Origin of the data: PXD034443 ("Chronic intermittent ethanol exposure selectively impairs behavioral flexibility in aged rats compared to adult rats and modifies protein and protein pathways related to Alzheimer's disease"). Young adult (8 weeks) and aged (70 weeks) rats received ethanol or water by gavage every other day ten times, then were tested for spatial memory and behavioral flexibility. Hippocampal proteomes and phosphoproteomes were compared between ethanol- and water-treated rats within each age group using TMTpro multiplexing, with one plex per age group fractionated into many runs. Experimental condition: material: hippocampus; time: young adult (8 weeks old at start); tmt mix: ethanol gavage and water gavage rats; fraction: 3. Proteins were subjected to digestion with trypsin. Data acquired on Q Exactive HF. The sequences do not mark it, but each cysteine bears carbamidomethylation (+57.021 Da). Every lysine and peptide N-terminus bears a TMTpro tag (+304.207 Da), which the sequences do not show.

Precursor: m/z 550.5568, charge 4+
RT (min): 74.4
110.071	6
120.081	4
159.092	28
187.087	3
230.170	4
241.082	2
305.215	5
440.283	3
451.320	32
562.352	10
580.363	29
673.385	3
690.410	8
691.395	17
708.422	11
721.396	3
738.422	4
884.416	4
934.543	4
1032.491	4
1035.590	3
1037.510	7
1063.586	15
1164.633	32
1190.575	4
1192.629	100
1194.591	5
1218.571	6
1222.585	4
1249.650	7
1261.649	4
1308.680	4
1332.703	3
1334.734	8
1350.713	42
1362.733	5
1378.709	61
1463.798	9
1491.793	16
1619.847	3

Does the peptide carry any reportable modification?
No.

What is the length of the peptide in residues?
The peptide has 12 residues.

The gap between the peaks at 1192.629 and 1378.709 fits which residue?
The spacing of 186.080 matches tryptophan (W), whose residue mass is 186.079.

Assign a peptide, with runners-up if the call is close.
YNRPVEEWLQEK
Probability: 99%
Could also be: none found

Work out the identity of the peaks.
451.320 y1 | 580.363 y2 | 708.422 y3 | 738.422 b3 | 934.543 b5 | 1063.586 b6 | 1192.629 b7 | 1378.709 b8 | 1491.793 b9 | 1619.847 b10 | 562.352 y2-H2O | 690.410 y3-H2O | 691.395 y3-NH3 | 721.396 b3-NH3 | 440.283 a1 | 1035.590 a6 | 1164.633 a7 | 1350.713 a8 | 1463.798 a9 | 159.092 imm W | 305.215 tag ion

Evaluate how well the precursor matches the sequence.
The mass error is 0.0 ppm, as the calculated m/z is 550.5568.

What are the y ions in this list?
y1, y2 and y3.

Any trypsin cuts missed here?
Count: 0.